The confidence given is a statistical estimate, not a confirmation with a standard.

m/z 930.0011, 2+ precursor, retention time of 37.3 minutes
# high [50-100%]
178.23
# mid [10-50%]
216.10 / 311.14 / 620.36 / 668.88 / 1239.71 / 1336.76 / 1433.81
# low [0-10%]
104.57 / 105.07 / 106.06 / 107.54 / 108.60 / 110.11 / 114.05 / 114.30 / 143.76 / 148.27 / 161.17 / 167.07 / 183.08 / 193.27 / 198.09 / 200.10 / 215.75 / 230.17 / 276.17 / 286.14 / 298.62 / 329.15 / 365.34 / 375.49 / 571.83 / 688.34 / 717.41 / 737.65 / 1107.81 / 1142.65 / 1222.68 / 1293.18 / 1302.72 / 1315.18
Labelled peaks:
* 276.17 = y_2 +TR
* 688.34 = y_5 +PWE
* 1142.65 = y_7 +PK[TMT6plex]
* 571.83 = y_7 2+
* 1239.71 = y_8 +P
* 620.36 = y_8 2+
* 1336.76 = y_9 +P
* 668.88 = y_9 2+
* 1433.81 = y_10 +P
* 717.41 = y_10 2+
* 114.05 = b_1 +[Acetyl]-A
* 329.15 = b_3 +SQ
* 1222.68 = y_8-NH3
* 183.08 = b_2-H2O
* 311.14 = b_3-H2O
* 198.09 = int. SQ-H2O
* 216.10 = int. SQ
* 230.17 = tag ion
Ranking:
#1 [Acetyl]-ASQPPPPPK[TMT6plex]PWETR (0.99)
Chemical formula: C83[13C]4H132N21[15N]O23; Calculated mass: 1857.9940 Da; Error: -3.4 ppm; Matched intensity: 56%; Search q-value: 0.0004; Protein's organism: Rattus norvegicus; Residues the ladder does not order: S2-Q3, P8-K9, P10-E12, T13-R14

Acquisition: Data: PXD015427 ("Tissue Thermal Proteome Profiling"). Organism: Rattus norvegicus. Digested with trypsin. Fragment spectra were generated by HCD and measured on Q Exactive.